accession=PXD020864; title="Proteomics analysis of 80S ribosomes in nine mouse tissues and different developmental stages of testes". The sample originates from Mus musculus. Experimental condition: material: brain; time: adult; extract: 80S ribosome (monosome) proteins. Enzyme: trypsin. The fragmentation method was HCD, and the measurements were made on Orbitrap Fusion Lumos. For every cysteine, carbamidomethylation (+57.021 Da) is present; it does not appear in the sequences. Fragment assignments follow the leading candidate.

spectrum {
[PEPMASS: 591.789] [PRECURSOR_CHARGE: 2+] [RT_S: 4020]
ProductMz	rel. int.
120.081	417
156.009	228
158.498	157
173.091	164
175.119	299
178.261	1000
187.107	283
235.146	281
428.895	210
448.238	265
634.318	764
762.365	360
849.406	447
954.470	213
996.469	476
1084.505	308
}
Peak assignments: y1 +R at 175.119; y3 +LC at 448.238; y4 +W at 634.318; y5 +Q at 762.365; y6 +S at 849.406; y7 +F at 996.469; b2 +VS at 187.107; imm F at 120.081
Peptide call: VSFSQWLCR (secure, 99%)
Elemental formula: C53H79N15O14S | Monoisotopic mass: 1181.5652 Da | Cleavages seen: 6 of 8 | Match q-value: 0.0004 | Protein match: FAD-linked sulfhydryl oxidase ALR (Gfer, P56213) | Precursor neutral mass: 1181.563 Da | Order taken from the database: V1-S2, L7-C8